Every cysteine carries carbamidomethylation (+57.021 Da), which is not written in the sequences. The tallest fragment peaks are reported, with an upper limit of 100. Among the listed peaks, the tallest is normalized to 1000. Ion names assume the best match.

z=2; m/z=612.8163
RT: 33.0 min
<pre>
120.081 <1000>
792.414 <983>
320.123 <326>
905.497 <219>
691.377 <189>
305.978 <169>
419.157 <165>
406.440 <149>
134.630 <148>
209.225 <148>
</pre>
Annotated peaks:
immonium F	120.081
y7	792.414
b3	320.123
y8	905.497
y6	691.377
First choice: DGFLTETGKTR (fairly confident, 90%)
Modifications: none
Molecular formula: C52H85N15O19
Calculated mass: 1223.6146 Da
Precursor error: +2.8 ppm
Share of listed intensity explained: 78%
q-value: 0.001
Observed mass: 1223.618 Da
Order not fixed by the main ion series: D1-F3, E6-R11

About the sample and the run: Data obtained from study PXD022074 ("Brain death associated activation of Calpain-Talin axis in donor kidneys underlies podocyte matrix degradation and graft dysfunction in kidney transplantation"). Sample from Homo sapiens. Sample details: run type: fraction series; material: kidney cortex biopsy, pooled; fraction: gel slice 03. Proteins were digested with trypsin. The instrument was Q Exactive HF.